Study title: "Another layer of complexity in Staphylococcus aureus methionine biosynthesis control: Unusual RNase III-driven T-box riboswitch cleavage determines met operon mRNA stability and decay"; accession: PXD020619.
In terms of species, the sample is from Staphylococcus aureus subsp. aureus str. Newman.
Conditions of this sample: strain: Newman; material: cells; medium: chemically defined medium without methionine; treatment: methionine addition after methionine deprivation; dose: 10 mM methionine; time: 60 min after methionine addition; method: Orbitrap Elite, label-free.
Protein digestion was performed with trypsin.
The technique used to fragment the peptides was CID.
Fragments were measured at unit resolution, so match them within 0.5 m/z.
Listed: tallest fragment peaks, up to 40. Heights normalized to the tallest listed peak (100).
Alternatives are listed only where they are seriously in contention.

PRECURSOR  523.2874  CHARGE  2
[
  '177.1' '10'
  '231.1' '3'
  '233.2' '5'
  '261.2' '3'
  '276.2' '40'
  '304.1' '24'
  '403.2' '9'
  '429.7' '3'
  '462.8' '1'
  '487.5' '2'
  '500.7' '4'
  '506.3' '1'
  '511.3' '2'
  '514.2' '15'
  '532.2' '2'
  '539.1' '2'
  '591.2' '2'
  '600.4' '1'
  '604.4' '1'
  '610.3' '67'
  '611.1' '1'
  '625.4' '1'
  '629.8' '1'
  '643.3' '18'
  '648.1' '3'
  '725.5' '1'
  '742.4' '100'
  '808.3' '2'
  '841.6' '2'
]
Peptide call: [Carbamidomethyl]-FVVEPLER, 85%
Matched intensity: 61% | Backbone bonds with an ion: 2 of 7 | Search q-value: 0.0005 | Source protein: DNA-directed RNA polymerase subunit alpha (rpoA, A6QJ66) | Neutral mass: 1044.560 Da
Fragment ions: 177.1 is a1, 276.2 is a2, 304.1 is y2 or b2, 403.2 is b3, 643.3 is y5, 742.4 is y6